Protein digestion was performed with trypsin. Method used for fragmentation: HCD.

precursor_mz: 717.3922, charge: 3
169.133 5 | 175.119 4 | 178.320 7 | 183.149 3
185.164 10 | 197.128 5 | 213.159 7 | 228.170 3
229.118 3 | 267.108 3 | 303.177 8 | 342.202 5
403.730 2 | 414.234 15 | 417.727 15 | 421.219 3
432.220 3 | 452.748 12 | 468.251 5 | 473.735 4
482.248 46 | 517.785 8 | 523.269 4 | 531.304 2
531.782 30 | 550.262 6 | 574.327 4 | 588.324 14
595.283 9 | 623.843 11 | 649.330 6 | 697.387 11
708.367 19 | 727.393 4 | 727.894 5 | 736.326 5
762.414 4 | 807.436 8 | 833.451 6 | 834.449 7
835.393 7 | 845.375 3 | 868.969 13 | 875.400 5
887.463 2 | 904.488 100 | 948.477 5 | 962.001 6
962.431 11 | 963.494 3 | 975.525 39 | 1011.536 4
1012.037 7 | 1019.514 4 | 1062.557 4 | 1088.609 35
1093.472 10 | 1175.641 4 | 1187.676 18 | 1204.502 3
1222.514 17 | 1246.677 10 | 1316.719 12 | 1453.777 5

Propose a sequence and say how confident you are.
* KVADPSVHEVLAPVIYEQR | 0.98

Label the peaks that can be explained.
904.488 is y7 | 482.248 is b9++ | 975.525 is y8 | 1088.609 is y9 | 531.782 is b10++ | 708.367 is y5 | 1187.676 is y10 | 417.727 is b8++ | 414.234 is b4 | 588.324 is b11++ | 868.969 is y15++ | 452.748 is y7++ | 1316.719 is y11 | 697.387 is b7 | 623.843 is b12++ | 1246.677 is b12 | 185.164 is VL-CO internal | 595.283 is y4 | 303.177 is y2 | 807.436 is y6 | 834.449 is b8 | 1012.037 is y18++ M+1 | 213.159 is VL internal | 649.330 is PSVHEV internal | 550.262 is PSVHE internal | 962.001 is y17++ | 197.128 is PV internal | 342.202 is EVL internal | 169.133 is PV-CO internal | 727.894 is y12++ M+1 | 1453.777 is y12 | 473.735 is b9-NH3++ | 175.119 is y1 | 727.393 is y12++ | 523.269 is b10-NH3++ | 1175.641 is b11 | 1062.557 is b10 | 1011.536 is y18++ | 228.170 is b2 | 963.494 is b9 | 267.108 is HE internal | 229.118 is EV internal | 421.219 is PSVH internal | 432.220 is y3 | 887.463 is y7-NH3

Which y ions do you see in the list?
y1, y2, y3, y4, y5, y6, y7, y8, y9, y10, y11, y12, y15, y17 and y18.

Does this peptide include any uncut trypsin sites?
1, after K1.